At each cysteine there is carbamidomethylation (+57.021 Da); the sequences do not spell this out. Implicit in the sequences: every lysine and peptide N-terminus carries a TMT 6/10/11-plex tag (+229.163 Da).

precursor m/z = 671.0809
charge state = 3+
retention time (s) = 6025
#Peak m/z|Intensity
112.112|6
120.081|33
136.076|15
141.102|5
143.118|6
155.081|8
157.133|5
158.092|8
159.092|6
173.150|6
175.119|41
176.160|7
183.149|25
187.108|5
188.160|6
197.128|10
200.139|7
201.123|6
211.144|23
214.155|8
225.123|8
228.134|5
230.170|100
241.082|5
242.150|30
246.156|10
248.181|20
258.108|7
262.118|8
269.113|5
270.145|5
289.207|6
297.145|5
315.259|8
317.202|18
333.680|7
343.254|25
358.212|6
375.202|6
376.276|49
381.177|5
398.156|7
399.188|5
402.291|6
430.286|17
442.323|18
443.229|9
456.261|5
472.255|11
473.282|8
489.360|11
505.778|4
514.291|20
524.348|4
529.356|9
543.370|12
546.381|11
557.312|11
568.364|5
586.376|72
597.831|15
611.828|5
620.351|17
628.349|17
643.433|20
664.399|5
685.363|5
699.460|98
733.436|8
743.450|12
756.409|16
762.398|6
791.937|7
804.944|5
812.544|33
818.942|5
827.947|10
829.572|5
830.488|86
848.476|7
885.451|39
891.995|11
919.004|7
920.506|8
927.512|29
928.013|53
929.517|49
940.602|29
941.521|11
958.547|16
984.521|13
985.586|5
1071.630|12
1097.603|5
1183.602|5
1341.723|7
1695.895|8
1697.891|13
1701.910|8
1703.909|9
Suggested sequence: LVSGILQIQPLFNIAR
ID confidence: 99%
Modified residues: only the fixed ones; Elemental formula: C91[13C]4H160N23[15N]O23; Monoisotopic mass: 2010.2193 Da; Intensity explained: 44%; Measured neutral mass: 2010.221 Da
Interpreted peaks: 230.17 intact tag, 699.46 b5, 830.49 y7, 586.38 b4, 175.12 y1, 120.08 Imm-F, 812.54 b6, 940.60 b7, 343.25 b1, 442.32 b2, 620.35 y5, 958.55 y8, 1071.63 y9, 472.26 int PLFN, 941.52 y8-17, 246.16 y2, 529.36 b3, 158.09 y1-17, 315.26 a1, 733.44 y6, 473.28 y4, 375.20 int LFN, 358.21 int PLF, 456.26 y4-17, 568.36 b4-18

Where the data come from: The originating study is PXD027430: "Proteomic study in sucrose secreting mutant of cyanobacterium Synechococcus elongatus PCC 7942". Source species: Synechococcus elongatus PCC 7942 = FACHB-805. Recorded for this sample: strain: PCC 7942. The sample was digested using trypsin. For these measurements the instrument was Q Exactive HF.